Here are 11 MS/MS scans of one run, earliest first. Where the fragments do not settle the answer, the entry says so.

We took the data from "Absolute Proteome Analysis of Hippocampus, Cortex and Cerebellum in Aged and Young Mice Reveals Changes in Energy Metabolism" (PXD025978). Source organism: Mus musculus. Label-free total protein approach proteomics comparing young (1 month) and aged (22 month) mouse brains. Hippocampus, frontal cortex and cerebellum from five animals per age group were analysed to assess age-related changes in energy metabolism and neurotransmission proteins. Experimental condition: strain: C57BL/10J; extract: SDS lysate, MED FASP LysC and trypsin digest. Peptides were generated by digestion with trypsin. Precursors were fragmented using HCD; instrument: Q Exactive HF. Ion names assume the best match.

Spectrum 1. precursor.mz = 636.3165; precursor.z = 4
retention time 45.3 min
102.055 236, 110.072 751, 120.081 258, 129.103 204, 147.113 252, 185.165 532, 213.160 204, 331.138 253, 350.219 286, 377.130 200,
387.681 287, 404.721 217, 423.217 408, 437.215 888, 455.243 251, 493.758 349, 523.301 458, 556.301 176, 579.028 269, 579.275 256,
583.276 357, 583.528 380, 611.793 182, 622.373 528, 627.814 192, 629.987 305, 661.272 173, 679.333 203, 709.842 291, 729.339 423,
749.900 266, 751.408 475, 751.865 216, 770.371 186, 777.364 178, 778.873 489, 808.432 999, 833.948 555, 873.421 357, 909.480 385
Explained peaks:
- y1, 147.113
- y4, 523.301
- y5, 622.373
- y6, 751.408
- y7, 808.432
- y7++, 404.721
- y8, 909.480
- y8++, 455.243
- y13++, 729.339
- y14++, 778.873
- y21+++, 777.364
- y21++++, 583.276
- b2, 213.160
- b3, 350.219
- b8, 873.421
- b8++, 437.215
- b9++, 493.758
- b13++, 709.842
- y1-H2O, 129.103
- a2, 185.165
- imm. E, 102.055
- imm. H, 110.072
- y21++++ isotope, 583.528
Candidate peptides:
1. VLHEAEGHIVTCETNTGEVYRGK 99%
Mods: none
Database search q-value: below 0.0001

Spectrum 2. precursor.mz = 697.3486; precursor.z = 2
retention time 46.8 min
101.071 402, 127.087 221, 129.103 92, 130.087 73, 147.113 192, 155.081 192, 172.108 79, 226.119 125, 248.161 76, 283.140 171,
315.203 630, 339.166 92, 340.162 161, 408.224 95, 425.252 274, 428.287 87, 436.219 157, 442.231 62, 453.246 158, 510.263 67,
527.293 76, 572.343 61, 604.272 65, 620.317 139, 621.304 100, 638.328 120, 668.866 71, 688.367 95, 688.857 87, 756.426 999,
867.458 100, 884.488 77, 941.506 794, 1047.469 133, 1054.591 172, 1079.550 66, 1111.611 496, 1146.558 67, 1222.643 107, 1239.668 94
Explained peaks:
- y1, 147.113
- y2, 248.161
- b10, 1047.469
- b11, 1146.558
- y1-H2O, 129.103
- y1-NH3, 130.087
- imm. Q, 101.071
Candidate peptides:
1. RGVSCQFGPDVTK 90%
Mods: none
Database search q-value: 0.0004

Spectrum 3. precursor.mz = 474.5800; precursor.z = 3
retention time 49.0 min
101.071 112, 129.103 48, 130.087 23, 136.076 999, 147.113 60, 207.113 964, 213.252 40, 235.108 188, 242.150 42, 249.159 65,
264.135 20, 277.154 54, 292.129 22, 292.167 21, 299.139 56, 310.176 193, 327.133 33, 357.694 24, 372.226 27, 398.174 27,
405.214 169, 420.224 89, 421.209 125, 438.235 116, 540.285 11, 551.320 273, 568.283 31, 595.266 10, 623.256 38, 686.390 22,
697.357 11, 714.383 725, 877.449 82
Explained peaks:
- y1, 147.113
- y3, 372.226
- y6, 686.390
- b5, 623.256
- y1-H2O, 129.103
- y1-NH3, 130.087
- a5, 595.266
- imm. Q, 101.071
- imm. Y, 136.076
Candidate peptides:
1. ERACYLSINPQK 90%
Mods: none
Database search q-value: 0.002

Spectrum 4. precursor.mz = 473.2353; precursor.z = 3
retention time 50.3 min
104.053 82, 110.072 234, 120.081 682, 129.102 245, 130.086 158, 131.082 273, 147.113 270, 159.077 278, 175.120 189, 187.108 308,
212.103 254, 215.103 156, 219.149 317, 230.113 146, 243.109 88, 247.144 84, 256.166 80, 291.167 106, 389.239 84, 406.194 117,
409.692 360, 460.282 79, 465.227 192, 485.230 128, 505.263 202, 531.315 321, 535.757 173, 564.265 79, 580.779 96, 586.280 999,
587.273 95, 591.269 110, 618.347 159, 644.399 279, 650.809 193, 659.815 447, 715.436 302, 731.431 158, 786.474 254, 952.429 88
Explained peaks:
- y1, 175.120
- y8++, 485.230
- y9++, 535.757
- y10++, 586.280
- y11++, 659.815
- b2, 247.144
- y8-NH3, 952.429
- y11-H2O++, 650.809
- a2, 219.149
- imm. M, 104.053
- imm. F, 120.081
Candidate peptides:
1. VFTTGFSRMSER 90%
Mods: none
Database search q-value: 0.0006
Likely interfering peptide: ASAALAALEK [z=2] - y1 147.113, b2 159.077, b3 230.113, y3 389.239, y5 531.315, y6 644.399, y7 715.436, y8 786.474

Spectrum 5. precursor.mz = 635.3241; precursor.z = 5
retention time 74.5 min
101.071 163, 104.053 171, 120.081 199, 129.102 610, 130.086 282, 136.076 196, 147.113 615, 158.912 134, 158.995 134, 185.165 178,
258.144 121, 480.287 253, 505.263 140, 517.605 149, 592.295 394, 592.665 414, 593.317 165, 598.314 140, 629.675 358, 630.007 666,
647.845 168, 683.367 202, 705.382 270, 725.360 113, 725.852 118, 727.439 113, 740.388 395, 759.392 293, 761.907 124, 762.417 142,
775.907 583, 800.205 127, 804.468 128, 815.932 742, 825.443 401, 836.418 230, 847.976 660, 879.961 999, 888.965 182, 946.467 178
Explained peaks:
- y1, 147.113
- y5, 505.263
- y6, 592.295
- y7, 705.382
- y8, 836.418
- b11++, 598.314
- b12++, 647.845
- b13++, 683.367
- b14++, 740.388
- b15++, 775.907
- b15+++, 517.605
- b16++, 825.443
- y1-H2O, 129.102
- y1-NH3, 130.086
- int(LSG), 258.144
- imm. M, 104.053
Candidate peptides:
1. KPRPTRAEGSDVANAVLDGADCIMLSGETAK 90%
Mods: none
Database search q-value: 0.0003

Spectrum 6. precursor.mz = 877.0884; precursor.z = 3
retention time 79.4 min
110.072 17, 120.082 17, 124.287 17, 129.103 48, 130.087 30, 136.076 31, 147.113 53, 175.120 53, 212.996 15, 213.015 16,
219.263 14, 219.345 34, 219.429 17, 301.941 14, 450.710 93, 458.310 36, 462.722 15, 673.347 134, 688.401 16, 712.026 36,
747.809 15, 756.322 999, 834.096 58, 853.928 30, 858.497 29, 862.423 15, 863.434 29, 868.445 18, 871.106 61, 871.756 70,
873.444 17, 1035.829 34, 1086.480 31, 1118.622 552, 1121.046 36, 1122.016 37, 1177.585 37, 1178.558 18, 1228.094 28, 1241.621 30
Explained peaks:
- y1, 175.120
- y4, 458.310
- y6, 688.401
- y8, 858.497
- y10, 1118.622
- b7++, 462.722
- b13++, 756.322
- b19++, 1086.480
- b20++, 1122.016
- b21++, 1178.558
- b13-NH3++, 747.809
- imm. F, 120.082
- imm. Y, 136.076
Candidate peptides:
1. GYFEDRRPSANCDPYAVTEAIVR 90%
Mods: none
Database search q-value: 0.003

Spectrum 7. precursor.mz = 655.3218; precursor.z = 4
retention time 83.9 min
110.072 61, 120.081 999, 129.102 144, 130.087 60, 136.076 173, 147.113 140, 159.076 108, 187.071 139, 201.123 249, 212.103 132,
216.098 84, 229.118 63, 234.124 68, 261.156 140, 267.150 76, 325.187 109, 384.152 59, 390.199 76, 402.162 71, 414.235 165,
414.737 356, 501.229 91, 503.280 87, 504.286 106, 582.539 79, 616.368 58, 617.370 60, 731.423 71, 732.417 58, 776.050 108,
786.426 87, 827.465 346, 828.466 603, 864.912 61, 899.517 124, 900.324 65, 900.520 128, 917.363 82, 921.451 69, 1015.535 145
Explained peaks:
- y1, 147.113
- y9, 1015.535
- y16++, 864.912
- y17++, 921.451
- b2, 229.118
- y1-H2O, 129.102
- y1-NH3, 130.087
- a2, 201.123
- imm. Y, 136.076
Candidate peptides:
1. DLYANTVLSGGTTM[+15.9949]YPGIADRMQK 30%
2. DLYANTVLSGGTTM[+15.9949]YPGLADRMQK 30%
Likely interfering peptide: DATNVGDEGGFAPNILENK [z=3] - b2 187.071, y2 261.156, y3 390.199, b4 402.162, b5 501.229, y4 503.280, y5 616.368, y7 827.465

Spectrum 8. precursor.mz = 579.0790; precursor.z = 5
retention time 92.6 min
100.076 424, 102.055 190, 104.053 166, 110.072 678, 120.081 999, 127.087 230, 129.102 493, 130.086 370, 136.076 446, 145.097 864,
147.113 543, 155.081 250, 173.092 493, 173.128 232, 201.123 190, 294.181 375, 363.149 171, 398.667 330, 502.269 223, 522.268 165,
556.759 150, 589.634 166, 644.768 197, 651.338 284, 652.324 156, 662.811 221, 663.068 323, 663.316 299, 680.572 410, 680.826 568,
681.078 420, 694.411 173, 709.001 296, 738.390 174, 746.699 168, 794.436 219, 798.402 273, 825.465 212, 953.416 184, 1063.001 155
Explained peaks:
- y1, 147.113
- y2, 294.181
- y5, 651.338
- y6, 798.402
- y12+++, 502.269
- y14+++, 589.634
- y18++, 1063.001
- y18+++, 709.001
- y19+++, 746.699
- b2, 173.092
- y1-H2O, 129.102
- y1-NH3, 130.086
- b2-H2O, 155.081
- a2, 145.097
- imm. E, 102.055
- imm. H, 110.072
- imm. F, 120.081
Candidate peptides:
1. ATAGDTHLGGEDFDNRLVSHFVEEFK 90%
Mods: none
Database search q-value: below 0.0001

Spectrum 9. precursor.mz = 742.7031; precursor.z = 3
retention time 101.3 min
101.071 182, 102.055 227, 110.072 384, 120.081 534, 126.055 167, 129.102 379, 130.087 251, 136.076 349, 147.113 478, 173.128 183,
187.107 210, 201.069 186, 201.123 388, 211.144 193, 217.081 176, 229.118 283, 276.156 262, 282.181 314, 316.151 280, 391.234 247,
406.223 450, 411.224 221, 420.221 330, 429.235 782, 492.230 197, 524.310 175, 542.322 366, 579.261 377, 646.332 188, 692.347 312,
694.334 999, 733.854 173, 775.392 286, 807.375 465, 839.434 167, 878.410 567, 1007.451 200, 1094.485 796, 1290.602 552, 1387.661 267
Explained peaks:
- y1, 147.113
- y2, 276.156
- y4, 492.230
- y5, 579.261
- y6, 692.347
- y7, 807.375
- y8, 878.410
- y9, 1007.451
- y10, 1094.485
- y12, 1290.602
- y13, 1387.661
- y13++, 694.334
- b2, 201.123
- b4, 429.235
- b5, 542.322
- b8, 839.434
- y1-H2O, 129.102
- y1-NH3, 130.087
- y14-H2O++, 733.854
- b3-H2O, 282.181
- b4-H2O, 411.224
- b5-H2O, 524.310
- a2, 173.128
- int(SV), 187.107
- int(PC), 201.069
- int(IP), 211.144
- int(SE), 217.081
- int(VE), 229.118
- int(SVE), 316.151
- int(PPPV), 391.234
- imm. E, 102.055
Candidate peptides:
1. LSVEIPCPPPVSEADLSTDEK 99%
Mods: none
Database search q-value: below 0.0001

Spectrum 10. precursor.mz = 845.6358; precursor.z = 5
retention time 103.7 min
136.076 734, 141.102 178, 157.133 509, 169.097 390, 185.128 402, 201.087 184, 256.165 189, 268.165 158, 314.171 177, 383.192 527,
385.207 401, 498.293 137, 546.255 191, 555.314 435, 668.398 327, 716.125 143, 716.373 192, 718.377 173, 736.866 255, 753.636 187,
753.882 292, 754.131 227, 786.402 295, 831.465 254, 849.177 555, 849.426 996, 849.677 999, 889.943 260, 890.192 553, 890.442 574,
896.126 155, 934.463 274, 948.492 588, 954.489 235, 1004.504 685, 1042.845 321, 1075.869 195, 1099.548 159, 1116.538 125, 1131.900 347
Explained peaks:
- y13++, 736.866
- y14++, 786.402
- y17++, 948.492
- y24+++, 896.126
- y25+++, 934.463
- y27+++, 1004.504
- y28+++, 1042.845
- y29+++, 1075.869
- y30+++, 1099.548
- y31+++, 1131.900
- b2, 185.128
- b3, 256.165
- b4, 385.207
- b5, 498.293
- b6, 555.314
- b7, 668.398
- b8, 831.465
- a2, 157.133
- int(PA-CO), 141.102
- int(PA), 169.097
- int(AE), 201.087
- int(PAV), 268.165
- int(IAE), 314.171
- int(PAVD), 383.192
- imm. Y, 136.076
Candidate peptides:
1. AIAELGIYPAVDPLDSTSRIMDPNIVGNEHYDVARGVQK 90%
Mods: none
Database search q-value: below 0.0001

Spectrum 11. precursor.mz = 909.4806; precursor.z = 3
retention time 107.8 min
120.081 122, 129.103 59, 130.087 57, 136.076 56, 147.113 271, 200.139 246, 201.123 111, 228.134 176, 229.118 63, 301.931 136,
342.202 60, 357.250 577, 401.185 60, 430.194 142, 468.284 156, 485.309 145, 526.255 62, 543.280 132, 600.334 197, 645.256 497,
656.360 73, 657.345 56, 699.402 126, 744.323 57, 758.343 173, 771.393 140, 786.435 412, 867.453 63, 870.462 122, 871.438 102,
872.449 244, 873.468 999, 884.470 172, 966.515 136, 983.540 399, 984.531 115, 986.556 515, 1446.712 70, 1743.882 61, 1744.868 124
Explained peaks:
- y1, 147.113
- y3, 357.250
- y4, 485.309
- y5, 600.334
- y6, 699.402
- y7, 786.435
- y8, 873.468
- y9, 986.556
- y13, 1446.712
- y16, 1743.882
- y16++, 872.449
- b2, 228.134
- b4, 430.194
- b5, 543.280
- b6, 656.360
- b7, 771.393
- b8, 884.470
- b9, 983.540
- y1-H2O, 129.103
- y1-NH3, 130.087
- y4-NH3, 468.284
- b5-NH3, 526.255
- b8-NH3, 867.453
- b9-NH3, 966.515
- a2, 200.139
- int(LS), 201.123
- int(DL), 229.118
- int(DLI), 342.202
- int(PSLC), 401.185
- int(PSLCED), 645.256
Candidate peptides:
1. NLSDLIDLVPSLCEDLLSSVDQPLK 99%
Mods: none
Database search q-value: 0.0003